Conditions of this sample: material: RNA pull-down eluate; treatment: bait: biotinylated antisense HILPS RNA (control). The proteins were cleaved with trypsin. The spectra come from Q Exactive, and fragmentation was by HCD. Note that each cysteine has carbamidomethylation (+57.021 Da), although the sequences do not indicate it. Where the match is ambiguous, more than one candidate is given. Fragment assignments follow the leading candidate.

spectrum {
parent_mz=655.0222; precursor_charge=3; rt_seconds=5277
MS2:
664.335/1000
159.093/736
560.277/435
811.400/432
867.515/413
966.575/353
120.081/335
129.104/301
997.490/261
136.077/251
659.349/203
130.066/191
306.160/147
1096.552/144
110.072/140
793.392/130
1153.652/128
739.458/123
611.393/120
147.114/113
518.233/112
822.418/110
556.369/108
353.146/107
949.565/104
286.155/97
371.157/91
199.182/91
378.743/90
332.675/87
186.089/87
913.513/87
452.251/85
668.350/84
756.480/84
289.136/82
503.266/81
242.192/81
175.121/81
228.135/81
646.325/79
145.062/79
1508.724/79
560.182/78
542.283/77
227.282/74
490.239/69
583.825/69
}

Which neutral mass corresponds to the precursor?
Result 1962.045 Da; calc: (m/z − 1.00728) × 3.

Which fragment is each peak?
- y1+, 147.114
- y4+, 452.251
- y6+, 664.335
- y6++, 332.675
- y7+, 811.400
- y8+, 997.490
- y9+, 1096.552
- b2+, 242.192
- b5+, 611.393
- b7+, 739.458
- b8+, 867.515
- b9+, 966.575
- y1-H2O+, 129.104
- y6-H2O+, 646.325
- y7-H2O+, 793.392
- y8-H2O++, 490.239
- b9-NH3+, 949.565
- int GQ, 186.089
- int QV, 228.135
- int VW, 286.155
- int PDSA, 371.157
- imm(F), 120.081
- imm(W), 159.093

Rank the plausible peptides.
KIIQQAGQVWFPDSAFK
Confidence in the match: confident
Next best: none close

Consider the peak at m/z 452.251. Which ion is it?
You are looking at y4+ at m/z 452.251, which corresponds to the last 4 residues (SAFK), charge 1+.